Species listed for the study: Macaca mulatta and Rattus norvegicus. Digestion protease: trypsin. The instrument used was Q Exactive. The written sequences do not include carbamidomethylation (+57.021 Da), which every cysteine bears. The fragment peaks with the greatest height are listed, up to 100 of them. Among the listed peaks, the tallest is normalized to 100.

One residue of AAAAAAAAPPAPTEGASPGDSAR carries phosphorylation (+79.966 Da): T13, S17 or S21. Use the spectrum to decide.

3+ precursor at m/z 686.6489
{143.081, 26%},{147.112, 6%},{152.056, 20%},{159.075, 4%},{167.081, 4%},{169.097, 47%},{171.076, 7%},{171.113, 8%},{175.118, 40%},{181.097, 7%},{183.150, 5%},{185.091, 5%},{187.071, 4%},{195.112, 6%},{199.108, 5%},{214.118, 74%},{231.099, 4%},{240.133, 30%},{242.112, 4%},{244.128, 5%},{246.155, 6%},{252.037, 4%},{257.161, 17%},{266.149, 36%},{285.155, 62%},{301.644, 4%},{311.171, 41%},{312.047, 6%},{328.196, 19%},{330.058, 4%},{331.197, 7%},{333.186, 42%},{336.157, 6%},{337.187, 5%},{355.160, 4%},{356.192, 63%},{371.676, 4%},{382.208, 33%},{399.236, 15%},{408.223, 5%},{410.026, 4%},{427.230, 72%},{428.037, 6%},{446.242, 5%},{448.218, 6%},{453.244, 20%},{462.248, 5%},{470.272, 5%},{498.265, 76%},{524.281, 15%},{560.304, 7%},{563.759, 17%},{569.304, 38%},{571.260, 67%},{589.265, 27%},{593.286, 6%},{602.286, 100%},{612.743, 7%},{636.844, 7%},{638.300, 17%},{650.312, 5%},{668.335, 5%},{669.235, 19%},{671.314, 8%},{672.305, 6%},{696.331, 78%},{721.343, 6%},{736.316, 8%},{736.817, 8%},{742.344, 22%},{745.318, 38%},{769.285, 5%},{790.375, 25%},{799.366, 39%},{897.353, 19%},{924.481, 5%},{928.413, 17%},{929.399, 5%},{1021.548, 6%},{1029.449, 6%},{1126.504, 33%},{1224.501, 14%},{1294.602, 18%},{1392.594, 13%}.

Judged by y7 at 769.285 and y9 at 897.353, the fit is to S17 and not to T13. Evidence: y3 at 333.186, y4 at 448.218 and y6 at 602.286. Fits S17. Does not fit S21. site: S17 | peptide: AAAAAAAAPPAPTEGAS(+79.97)PGDSAR.

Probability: 99%
Explained peaks: 175.118 = y1; 246.155 = y2; 333.186 = y3; 448.218 = y4; 602.286 = y6; 301.644 = y6++; 769.285 = y7; 897.353 = y9; 1224.501 = y12; 612.743 = y12++; 1392.594 = y14; 745.318 = y15++; 143.081 = b2; 214.118 = b3; 285.155 = b4; 356.192 = b5; 427.230 = b6; 498.265 = b7; 569.304 = b8; 671.314 = y7-H3PO4; 336.157 = y7-H3PO4++; 742.344 = y8-H3PO4; 371.676 = y8-H3PO4++; 799.366 = y9-H3PO4; 928.413 = y10-H3PO4; 1029.449 = y11-H3PO4; 1126.504 = y12-H3PO4; 563.759 = y12-H3PO4++; 1294.602 = y14-H3PO4; 696.331 = y15-H3PO4++; 736.316 = y15-H2O++; 257.161 = a4; 328.196 = a5; 399.236 = a6; 470.272 = a7; 159.075 = internal SA; 169.097 = internal AP; 171.113 = internal PT-CO; 181.097 = internal PT-H2O; 187.071 = internal EG; 195.112 = internal PP; 199.108 = internal PT; 231.099 = internal TE; 240.133 = internal AAP; 266.149 = internal APP; 311.171 = internal AAAP; 337.187 = internal AAPP; 593.286 = internal PPAPTE; 736.817 = y15-H2O++ isotope